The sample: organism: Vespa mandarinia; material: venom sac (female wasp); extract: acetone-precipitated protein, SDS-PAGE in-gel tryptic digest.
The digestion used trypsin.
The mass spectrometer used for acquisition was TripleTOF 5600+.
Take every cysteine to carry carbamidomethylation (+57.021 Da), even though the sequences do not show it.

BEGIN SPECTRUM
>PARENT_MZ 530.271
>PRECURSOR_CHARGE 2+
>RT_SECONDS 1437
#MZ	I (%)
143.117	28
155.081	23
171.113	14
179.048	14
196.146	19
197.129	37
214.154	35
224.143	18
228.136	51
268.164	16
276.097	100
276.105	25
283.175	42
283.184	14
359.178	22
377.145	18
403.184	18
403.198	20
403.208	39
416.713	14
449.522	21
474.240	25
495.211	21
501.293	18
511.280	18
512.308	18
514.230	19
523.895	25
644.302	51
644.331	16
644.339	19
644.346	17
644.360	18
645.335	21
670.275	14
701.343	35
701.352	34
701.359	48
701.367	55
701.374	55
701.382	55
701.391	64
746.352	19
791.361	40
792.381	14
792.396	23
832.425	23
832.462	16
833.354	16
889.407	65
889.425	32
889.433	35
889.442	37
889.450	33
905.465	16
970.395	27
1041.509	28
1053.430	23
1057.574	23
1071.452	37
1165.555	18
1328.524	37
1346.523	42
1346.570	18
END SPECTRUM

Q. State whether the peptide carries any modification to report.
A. None to report.

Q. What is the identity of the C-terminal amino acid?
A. R, arginine.

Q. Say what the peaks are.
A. 701.367 y8; 228.136 b3; 403.208 y4; 889.433 y10; 143.117 a2; 474.240 y5; 832.425 y9; 359.178 b4; 514.230 y6-NH3; 511.280 b6-H2O; 644.346 y7; 171.113 b2; 416.713 y9^2+

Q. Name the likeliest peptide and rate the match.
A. GIGMGLGAGGNR
Match probability: 0.99
Runners-up: -

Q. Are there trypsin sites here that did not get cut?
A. Missed cleavages: none.

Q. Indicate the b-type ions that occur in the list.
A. b2, b3 and b4.